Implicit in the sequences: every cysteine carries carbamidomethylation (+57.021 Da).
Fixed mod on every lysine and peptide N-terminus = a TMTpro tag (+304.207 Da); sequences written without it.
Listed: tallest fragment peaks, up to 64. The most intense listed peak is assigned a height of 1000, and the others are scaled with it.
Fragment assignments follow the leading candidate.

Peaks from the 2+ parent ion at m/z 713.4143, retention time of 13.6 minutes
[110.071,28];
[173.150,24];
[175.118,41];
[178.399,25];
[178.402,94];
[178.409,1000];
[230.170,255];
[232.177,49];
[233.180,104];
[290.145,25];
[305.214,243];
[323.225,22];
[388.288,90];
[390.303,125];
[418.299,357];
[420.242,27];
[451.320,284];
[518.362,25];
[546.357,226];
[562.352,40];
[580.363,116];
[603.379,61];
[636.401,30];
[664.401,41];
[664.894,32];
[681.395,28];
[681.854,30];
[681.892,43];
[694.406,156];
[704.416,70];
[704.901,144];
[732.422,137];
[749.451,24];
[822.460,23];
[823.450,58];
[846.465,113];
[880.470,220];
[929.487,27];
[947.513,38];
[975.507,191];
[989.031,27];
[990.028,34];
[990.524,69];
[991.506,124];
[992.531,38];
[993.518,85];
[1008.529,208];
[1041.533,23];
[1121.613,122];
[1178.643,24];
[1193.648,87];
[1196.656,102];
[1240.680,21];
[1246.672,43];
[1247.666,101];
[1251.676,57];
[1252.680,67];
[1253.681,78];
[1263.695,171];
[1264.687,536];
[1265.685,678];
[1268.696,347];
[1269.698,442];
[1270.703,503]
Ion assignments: [(305.214, "whole tag"), (390.303, "a1"), (418.299, "b1"), (451.320, "y1"), (518.362, "a2"), (546.357, "b2"), (562.352, "y2-H2O"), (580.363, "y2"), (603.379, "b3"), (694.406, "y3"), (704.901, "precursor-NH3++"), (732.422, "b4"), (823.450, "y4"), (846.465, "b5"), (880.470, "y5"), (947.513, "a6"), (975.507, "b6"), (990.524, "y6-H2O"), (991.506, "y6-NH3"), (1008.529, "y6")]
Possible identities:
- LQGENEK - high, 99%
Modifications: only the fixed ones; Chemical formula: C49[13C]14H106N12[15N]4O20; Precursor error: +1.4 ppm; Share of listed intensity explained: 34%; Bonds covered: 6 of 6; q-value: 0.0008; Protein match: GRIP and coiled-coil domain-containing protein 2 (GCC2, Q8IWJ2); Species: Homo sapiens; Observed mass: 1424.814 Da; Order not fixed by the main ion series: none

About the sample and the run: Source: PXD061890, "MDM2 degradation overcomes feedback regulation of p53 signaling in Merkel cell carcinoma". The analysed material came from Homo sapiens. Digestion enzyme: trypsin. Acquisition: HCD on Orbitrap Fusion Lumos.